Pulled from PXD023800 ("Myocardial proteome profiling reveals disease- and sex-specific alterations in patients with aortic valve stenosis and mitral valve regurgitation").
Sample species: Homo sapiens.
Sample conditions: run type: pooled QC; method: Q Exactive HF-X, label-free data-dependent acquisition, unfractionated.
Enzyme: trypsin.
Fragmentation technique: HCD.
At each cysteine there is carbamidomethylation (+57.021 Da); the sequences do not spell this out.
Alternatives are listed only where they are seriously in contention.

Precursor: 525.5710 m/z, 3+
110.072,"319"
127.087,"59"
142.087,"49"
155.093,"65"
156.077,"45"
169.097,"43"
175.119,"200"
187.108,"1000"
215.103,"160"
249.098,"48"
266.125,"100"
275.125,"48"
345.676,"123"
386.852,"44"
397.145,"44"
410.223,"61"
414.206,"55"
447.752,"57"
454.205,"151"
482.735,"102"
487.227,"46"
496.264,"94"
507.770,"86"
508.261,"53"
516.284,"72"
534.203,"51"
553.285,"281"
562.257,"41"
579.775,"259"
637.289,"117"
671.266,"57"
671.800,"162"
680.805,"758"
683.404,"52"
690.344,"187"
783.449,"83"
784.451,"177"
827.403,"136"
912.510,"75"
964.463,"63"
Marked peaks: 110.072 is immonium H | 175.119 is y1 | 187.108 is a2 | 215.103 is b2 | 275.125 is internal HH | 345.676 is y6++ | 397.145 is internal SDGH | 414.206 is y7++ | 454.205 is y12+++ | 482.735 is y8++ | 487.227 is y13+++ | 496.264 is y4 | 553.285 is y5 | 579.775 is y10++ | 637.289 is y11++ | 671.800 is y12-H2O++ | 680.805 is y12++ | 690.344 is y6 | 827.403 is y7 | 964.463 is y8
Best hit: DVSDGHHHHGPSHR 99%
Mods: none
Monoisotopic mass: 1573.6883 Da
Explained intensity: 77%
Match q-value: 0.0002
From protein: Sarcoplasmic reticulum histidine-rich calcium-binding protein (HRC, P23327)
Position in protein: 226-239
Species: Homo sapiens
Specificity: one end was not made by the enzyme